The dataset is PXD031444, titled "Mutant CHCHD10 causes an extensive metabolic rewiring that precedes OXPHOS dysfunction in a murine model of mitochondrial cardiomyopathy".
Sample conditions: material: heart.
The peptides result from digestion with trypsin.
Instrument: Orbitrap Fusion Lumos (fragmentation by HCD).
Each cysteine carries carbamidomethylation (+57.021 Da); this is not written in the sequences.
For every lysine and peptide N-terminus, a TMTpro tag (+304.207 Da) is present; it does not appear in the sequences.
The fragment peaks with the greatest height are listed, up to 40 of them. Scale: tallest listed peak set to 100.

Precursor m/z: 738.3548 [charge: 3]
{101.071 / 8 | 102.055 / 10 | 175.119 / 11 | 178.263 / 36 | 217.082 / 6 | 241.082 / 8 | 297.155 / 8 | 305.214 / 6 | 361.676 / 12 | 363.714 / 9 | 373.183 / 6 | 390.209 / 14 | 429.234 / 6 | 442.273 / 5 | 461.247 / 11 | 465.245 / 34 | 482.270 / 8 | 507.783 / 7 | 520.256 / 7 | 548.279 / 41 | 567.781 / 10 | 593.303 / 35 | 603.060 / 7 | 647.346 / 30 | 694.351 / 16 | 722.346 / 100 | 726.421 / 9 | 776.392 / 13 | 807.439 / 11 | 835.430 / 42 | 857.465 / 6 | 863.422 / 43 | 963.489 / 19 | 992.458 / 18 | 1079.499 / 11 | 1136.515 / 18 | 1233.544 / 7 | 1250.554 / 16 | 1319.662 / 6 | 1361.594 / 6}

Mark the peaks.
y(1) (175.12), y(3) (390.21), y(4) (461.25), y(5) (548.28), y(6) (647.35), y(7) (776.39), y(8) (863.42), y(9) (992.46), y(10) (1079.50), y(11) (1136.52), y(12) (1250.55), b(1) (465.25), b(2) (593.30), b(3) (722.35), b(4) (835.43), b(5) (963.49), y(3)-NH3 (373.18), y(12)-NH3 (1233.54), y(13)-NH3 (1361.59), a(3) (694.35), a(4) (807.44), int SE (217.08), imm(Q) (101.07), imm(E) (102.06), whole tag (305.21)

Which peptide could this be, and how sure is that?
CQEIQNGSESEVSASQR
Confidence: 99%

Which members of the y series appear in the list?
y1, y3, y4, y5, y6, y7, y8, y9, y10, y11 and y12.

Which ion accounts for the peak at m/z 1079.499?
m/z 1079.499 corresponds to y(10), i.e. the last 10 residues (SESEVSASQR), charge 1+.

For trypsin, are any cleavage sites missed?
None.

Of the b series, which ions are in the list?
b1, b2, b3, b4 and b5.